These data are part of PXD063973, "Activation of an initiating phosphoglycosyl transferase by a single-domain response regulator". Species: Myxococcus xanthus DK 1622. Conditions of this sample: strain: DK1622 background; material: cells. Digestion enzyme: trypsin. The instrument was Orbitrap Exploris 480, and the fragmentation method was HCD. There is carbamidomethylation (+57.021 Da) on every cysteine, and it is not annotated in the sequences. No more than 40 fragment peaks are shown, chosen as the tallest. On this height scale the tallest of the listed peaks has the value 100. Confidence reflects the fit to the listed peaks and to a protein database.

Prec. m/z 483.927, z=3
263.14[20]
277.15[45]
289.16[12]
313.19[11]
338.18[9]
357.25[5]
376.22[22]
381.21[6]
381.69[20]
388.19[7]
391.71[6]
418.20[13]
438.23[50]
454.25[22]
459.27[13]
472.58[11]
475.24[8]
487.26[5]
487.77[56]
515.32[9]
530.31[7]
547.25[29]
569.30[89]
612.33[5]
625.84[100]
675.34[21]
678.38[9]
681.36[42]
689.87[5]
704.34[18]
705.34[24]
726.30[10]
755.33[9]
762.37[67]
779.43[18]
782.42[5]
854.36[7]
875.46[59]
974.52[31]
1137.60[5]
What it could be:
1. AQIYVLSKEEGGR 0.99
Molecular formula: C63H104N18O21
Intensity explained: 77%
Backbone bonds with an ion: 10 of 12
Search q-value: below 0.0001
Observed mass: 1448.759 Da
Order not fixed by the main ion series: G11-R13
Assigned peaks: 289.16: y3, 418.20: y4, 547.25: y5, 675.34: y6, 338.18: y6 2+, 762.37: y7, 381.69: y7 2+, 875.46: y8, 438.23: y8 2+, 974.52: y9, 487.77: y9 2+, 569.30: y10 2+, 625.84: y11 2+, 689.87: y12 2+, 313.19: b3, 681.36: y12-NH3 2+, 263.14: internal YV, 277.15: internal IY, 376.22: internal IYV
Probable second peptide in the scan: GMTYSAPIK (2+, m/z 484.25): 357.25: y3, 515.32: y5, 678.38: y6, 779.43: y7